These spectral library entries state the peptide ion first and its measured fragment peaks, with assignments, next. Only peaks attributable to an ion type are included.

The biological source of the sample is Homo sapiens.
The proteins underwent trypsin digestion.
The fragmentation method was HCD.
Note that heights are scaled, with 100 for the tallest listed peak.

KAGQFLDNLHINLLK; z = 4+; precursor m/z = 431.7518
120.08/100 (b3-H2O++)
540.31/69 (y9++)
532.29/63 (b5)
515.26/40 (b5-NH3)
737.47/35 (y6)
368.19/31 (b4-NH3)
147.11/29 (y1)
129.10/29 (y1-H2O)
385.22/27 (b4)
230.08/26 (int. DN)
600.41/24 (y5)
596.86/22 (y10++)
130.09/19 (y1-NH3)
369.24/17 (y6++)
480.22/17 (int. DNLH)
487.32/17 (y4)
482.80/16 (y8++)
110.07/15 (imm H)
260.20/14 (y2)
531.80/14 (y9-NH3++)
504.29/12 (a5)
425.78/10 (y7++)
478.28/9 (int. NLHI)
200.14/9 (b2)
514.28/8 (b5-H2O)
343.16/7 (int. LDN)
341.22/7 (int. INL)
850.55/7 (y7)
251.15/7 (int. LH)
257.16/6 (b3)
186.09/6 (int. GQ)
257.12/6 (int. AGQ)
228.13/6 (int. NL)
365.19/6 (int. NLH)
531.31/5 (y9-H2O++)
333.16/5 (int. GQF)
229.12/4 (int. LD)
129.07/4 (int. AG)
373.28/4 (y3)
Certainty: near certain

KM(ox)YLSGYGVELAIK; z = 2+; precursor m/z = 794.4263
762.43/100 (parent-CH4SO++)
1036.57/54 (y10)
1312.72/41 (y12)
129.10/39 (y1-H2O)
949.54/25 (y9)
147.11/25 (y1)
1149.65/23 (y11)
260.20/23 (y2)
212.14/23 (b2-CH4SO)
444.32/19 (y4)
331.23/18 (y3)
1144.54/17 (b10)
276.14/17 (b2)
1328.66/16 (b12)
729.45/15 (y7)
572.77/13 (b10++)
785.91/13 (parent-NH3++)
488.29/11 (b4-CH4SO)
424.19/11 (int. M(ox)YL)
130.09/11 (y1-NH3)
552.29/10 (b4)
1264.66/10 (b12-CH4SO)
892.52/9 (y8)
573.36/9 (y5)
1460.76/9 (y13 isotope)
1459.75/8 (y13)
311.11/8 (int. M(ox)Y)
283.11/8 (int. M(ox)Y-CO)
375.20/8 (b3-CH4SO)
1080.54/7 (b10-CH4SO)
1015.49/7 (b9)
859.40/6 (b7)
916.43/6 (b8)
524.29/6 (a4)
629.82/5 (b11++ isotope)
259.11/5 (b2-NH3)
1257.62/5 (b11)
136.08/5 (imm Y)
629.32/5 (b11++)
1442.74/5 (b13 isotope)
439.20/5 (b3)
1441.74/5 (b13)
639.32/4 (b5)
785.42/4 (parent-H2O++)
1193.63/4 (b11-CH4SO)
575.32/4 (b5-CH4SO)
508.25/4 (b9++)
242.19/3 (y2-H2O)
Certainty: near certain